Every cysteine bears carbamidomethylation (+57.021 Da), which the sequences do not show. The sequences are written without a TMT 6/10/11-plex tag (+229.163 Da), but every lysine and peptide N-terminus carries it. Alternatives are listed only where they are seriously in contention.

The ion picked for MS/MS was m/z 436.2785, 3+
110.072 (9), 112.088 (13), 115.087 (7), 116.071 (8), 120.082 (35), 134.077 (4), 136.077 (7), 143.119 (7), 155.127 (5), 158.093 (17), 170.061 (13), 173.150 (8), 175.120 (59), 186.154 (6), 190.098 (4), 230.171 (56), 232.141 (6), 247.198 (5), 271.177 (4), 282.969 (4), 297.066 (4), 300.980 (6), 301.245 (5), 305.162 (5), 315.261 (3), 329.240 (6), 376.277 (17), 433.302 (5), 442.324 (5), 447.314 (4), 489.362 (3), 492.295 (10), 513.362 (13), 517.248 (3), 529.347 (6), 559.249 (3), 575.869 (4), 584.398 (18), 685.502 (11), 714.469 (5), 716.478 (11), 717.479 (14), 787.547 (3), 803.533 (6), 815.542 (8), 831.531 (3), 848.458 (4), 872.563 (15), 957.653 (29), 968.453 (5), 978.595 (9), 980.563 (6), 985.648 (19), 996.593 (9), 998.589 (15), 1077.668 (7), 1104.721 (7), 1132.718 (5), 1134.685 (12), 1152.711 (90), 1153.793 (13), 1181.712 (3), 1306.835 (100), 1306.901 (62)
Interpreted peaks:
175.12	y1
492.30	y4
978.60	y6
329.24	b1
815.54	b3
872.56	b4
985.65	b5
1132.72	b6
158.09	y1-NH3
305.16	y2-NH3
301.25	a1
787.55	a3
957.65	a5
1104.72	a6
1306.84	p
112.09	imm R-NH3
120.08	imm F
230.17	whole tag
Best hit: VKEGLFR [highly likely]
PTMs: only the fixed ones; Formula: C55[13C]8H105N13[15N]2O14; Precursor mass error: -2.9 ppm; From protein: DNA-binding transcriptional regulator NtrC (ntrC, Q0K993); Neutral mass: 1305.814 Da; Order not shown by the fragments: K2-E3

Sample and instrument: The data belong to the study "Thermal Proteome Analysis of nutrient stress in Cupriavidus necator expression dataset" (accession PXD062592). Sample species: Cupriavidus necator H16. Sample details: strain: H16; material: cells. For digestion, trypsin was used. Source instrument: Q Exactive. These are deconvoluted peaks, so an ion of higher charge, the precursor included, can appear at its 1+ m/z.